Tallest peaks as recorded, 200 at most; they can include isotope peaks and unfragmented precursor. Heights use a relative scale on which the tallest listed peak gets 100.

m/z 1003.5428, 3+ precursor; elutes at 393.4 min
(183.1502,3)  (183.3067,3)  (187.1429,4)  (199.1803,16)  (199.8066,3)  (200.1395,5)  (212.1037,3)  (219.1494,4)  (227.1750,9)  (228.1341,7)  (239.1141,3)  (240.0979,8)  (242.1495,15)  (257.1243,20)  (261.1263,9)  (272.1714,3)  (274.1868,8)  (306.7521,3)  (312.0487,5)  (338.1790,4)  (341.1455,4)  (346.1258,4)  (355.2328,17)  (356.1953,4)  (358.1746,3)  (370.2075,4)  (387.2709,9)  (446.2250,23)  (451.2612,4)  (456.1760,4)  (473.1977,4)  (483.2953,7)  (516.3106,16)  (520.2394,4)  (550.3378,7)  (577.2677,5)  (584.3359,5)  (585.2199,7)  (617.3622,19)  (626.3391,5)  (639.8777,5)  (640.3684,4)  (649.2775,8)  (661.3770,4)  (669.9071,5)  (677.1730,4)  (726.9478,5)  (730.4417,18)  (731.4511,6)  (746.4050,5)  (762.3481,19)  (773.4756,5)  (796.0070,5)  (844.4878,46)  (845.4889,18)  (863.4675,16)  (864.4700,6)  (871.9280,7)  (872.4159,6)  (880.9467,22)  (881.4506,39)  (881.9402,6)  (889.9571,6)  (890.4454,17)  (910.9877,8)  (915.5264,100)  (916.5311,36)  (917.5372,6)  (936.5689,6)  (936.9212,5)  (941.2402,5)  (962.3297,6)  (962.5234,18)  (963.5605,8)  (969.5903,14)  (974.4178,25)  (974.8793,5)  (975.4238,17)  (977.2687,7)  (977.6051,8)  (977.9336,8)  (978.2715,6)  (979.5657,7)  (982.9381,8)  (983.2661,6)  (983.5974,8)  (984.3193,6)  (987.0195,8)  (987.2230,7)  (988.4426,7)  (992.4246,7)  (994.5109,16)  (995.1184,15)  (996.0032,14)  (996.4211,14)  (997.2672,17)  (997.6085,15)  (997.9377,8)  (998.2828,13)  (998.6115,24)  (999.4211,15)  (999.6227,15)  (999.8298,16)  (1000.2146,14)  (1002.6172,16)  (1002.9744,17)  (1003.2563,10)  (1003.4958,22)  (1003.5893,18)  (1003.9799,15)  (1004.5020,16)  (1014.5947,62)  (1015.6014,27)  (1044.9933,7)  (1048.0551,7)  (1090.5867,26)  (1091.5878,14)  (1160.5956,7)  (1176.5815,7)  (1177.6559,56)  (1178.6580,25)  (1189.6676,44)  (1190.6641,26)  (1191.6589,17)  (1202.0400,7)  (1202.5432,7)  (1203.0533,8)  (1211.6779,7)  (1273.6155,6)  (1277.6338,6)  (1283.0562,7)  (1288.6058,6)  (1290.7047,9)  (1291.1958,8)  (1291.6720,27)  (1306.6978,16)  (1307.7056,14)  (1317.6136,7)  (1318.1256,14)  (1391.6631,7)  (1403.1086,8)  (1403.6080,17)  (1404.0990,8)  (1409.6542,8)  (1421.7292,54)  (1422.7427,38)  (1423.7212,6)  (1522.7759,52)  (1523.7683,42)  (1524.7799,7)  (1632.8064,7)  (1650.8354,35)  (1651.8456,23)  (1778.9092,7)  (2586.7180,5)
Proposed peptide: KKDKRLAYLLQQTDEYVANLTELVR isolated at M+1 (55%) or KKDKR(cit)LAYLLQQTDEYVANLTELVR (20%) or KKDKRLAYLLQ(deam)QTDEYVANLTELVR (10%) or KKDKRLAYLLQQ(deam)TDEYVANLTELVR (5%)
Protein: SWI/SNF-related matrix-associated actin-dependent regulator of chromatin subfamily A member 4 (SMARCA4, P51532)
Ions assigned, taking the likeliest candidate:
- 199.18: internal LL-CO
- 200.14: internal NL-CO
- 227.18: internal LL
- 228.13: internal NL
- 242.15: b4-NH3²⁺
- 257.12: internal QQ
- 274.19: y2
- 346.13: internal TDE
- 355.23: internal LLQ
- 358.17: internal QQT
- 370.21: internal LQQ
- 387.27: y3
- 473.20: internal QQTD
- 483.30: b4-NH3
- 516.31: y4
- 550.34: b9-NH3²⁺
- 617.36: y5
- 730.44: y6
- 731.45: y6 isotope
- 844.49: y7
- 845.49: y7 isotope
- 880.95: y15-H2O²⁺
- 881.45: y15-H2O²⁺ isotope
- 889.96: y15²⁺
- 915.53: y8
- 916.53: y8 isotope
- 917.54: y8 2nd isotope
- 994.51: y17-NH3²⁺
- 1014.59: y9
- 1015.60: y9 isotope
- 1177.66: y10
- 1178.66: y10 isotope
- 1306.70: y11
- 1307.71: y11 isotope
- 1421.73: y12
- 1422.74: y12 isotope
- 1522.78: y13
- 1523.77: y13 isotope
- 1524.78: y13 2nd isotope
- 1632.81: y14-H2O
- 1650.84: y14
- 1651.85: y14 isotope
- 1778.91: y15

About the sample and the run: Derived from Homo sapiens. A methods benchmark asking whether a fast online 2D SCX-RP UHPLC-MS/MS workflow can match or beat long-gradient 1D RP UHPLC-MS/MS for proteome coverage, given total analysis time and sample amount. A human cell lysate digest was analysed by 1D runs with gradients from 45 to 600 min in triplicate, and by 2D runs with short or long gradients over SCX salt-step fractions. Recorded for this sample: material: cell lysate tryptic digest; method: 1D RP UHPLC-MS/MS, 600 min gradient. Precursor fragmentation: HCD.